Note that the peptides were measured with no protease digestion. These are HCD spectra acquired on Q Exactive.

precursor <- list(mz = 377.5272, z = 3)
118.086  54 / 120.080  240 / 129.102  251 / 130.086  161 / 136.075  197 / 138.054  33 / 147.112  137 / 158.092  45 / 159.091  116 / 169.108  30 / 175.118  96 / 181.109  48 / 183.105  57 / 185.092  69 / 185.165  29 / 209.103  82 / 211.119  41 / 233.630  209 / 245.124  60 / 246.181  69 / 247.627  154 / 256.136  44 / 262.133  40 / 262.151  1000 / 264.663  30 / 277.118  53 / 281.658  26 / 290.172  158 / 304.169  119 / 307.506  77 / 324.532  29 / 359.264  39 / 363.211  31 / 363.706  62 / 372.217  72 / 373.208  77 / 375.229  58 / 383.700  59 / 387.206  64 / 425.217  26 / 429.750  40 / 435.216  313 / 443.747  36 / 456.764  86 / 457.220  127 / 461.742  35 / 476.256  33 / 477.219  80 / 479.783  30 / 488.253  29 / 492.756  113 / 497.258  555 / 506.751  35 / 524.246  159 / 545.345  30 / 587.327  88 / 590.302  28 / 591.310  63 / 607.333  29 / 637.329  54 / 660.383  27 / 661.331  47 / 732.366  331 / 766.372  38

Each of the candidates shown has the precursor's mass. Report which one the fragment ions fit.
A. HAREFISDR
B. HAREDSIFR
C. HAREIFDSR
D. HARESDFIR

(C)

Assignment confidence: secure
Identified fragments: 175.118 y1 | 262.151 y2 | 524.246 y4 | 637.329 y5 | 766.372 y6 | 461.742 y7^2+ | 497.258 y8^2+ | 209.103 b2 | 183.105 b3^2+ | 247.627 b4^2+ | 607.333 b5 | 304.169 b5^2+ | 435.216 b7^2+ | 158.092 y1-NH3 | 245.124 y2-NH3 | 488.253 y8-H2O^2+ | 477.219 b4-NH3 | 590.302 b5-NH3 | 181.109 a2 | 120.080 immonium F